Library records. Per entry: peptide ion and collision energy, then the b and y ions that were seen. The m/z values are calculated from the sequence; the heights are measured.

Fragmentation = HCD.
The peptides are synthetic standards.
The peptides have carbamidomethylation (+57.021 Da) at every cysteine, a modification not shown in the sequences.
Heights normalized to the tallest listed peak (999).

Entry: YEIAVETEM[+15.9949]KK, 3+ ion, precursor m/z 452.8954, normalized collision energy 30
147.11	400	y1
275.21	170	y2
293.11	999	b2
326.67	150	y5++
391.19	140	y6++
406.20	200	b3
422.24	170	y3
440.73	769	y7++
476.24	969	y8++
477.23	190	b4
532.79	819	y9++
551.29	70	y4
597.31	360	y10++
652.33	709	y5
781.38	999	y6
880.44	599	y7
951.48	619	y8

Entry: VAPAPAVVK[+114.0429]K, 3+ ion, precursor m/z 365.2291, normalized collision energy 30
147.11	100	y1
171.11	589	b2
244.66	30	y3++
268.17	420	b3
339.20	240	b4
378.24	999	y6++
389.25	809	y2
413.76	50	y7++
436.26	270	b5
462.29	40	y8++
488.32	739	y3
507.29	120	b6
587.39	490	y4
606.36	20	b7
658.42	470	y5
755.48	659	y6
826.51	160	y7

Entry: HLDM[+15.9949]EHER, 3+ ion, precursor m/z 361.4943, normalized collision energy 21
175.12	180	y1
221.11	350	y3++
251.15	270	b2
257.11	60	b4++
285.64	50	y4++
304.16	450	y2
359.15	450	y5++
366.18	370	b3
390.16	150	b6++
416.67	539	y6++
441.22	959	y3
454.68	60	b7++
473.21	999	y7++
513.21	140	b4
570.26	120	y4
642.26	110	b5
717.30	30	y5
832.33	40	y6

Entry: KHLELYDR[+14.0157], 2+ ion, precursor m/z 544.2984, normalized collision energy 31
189.13	160	y1
266.16	110	b2
304.16	20	y2
379.25	50	b3
467.22	50	y3
480.25	999	y7++
580.31	120	y4
709.35	390	y5
822.44	779	y6
899.46	20	b7
959.49	180	y7

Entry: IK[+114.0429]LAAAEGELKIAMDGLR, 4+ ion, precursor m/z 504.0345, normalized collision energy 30
175.12	110	y1
306.20	40	b5++
341.72	30	b6++
345.22	350	y3
356.23	110	b2
452.26	100	y8++
460.25	340	y4
508.80	240	y9++
540.35	110	b4
573.32	140	y10++
591.29	270	y5
601.83	999	y11++
611.39	509	b5
662.33	460	y6
666.35	390	y12++
676.40	80	b12++
682.42	460	b6
701.87	240	y13++
711.92	90	b13++
737.39	90	y14++
772.91	50	y15++
775.41	450	y7
903.51	140	y8
997.53	50	b9
1016.59	30	y9

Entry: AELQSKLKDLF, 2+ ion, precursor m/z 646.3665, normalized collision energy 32
166.09	240	y1
201.09	999	b2
279.17	140	y2
314.17	210	b3
329.18	30	b6++
425.76	10	y7++
442.23	60	b4
489.78	60	y8++
507.28	210	b9++
522.29	210	y4
529.26	30	b5
546.33	220	y9++
563.83	90	b10++
610.85	50	y10++
635.38	150	y5
763.47	120	y6
770.44	140	b7
850.50	430	y7
978.56	120	y8
1013.56	150	b9
1091.65	100	y9
1126.65	30	b10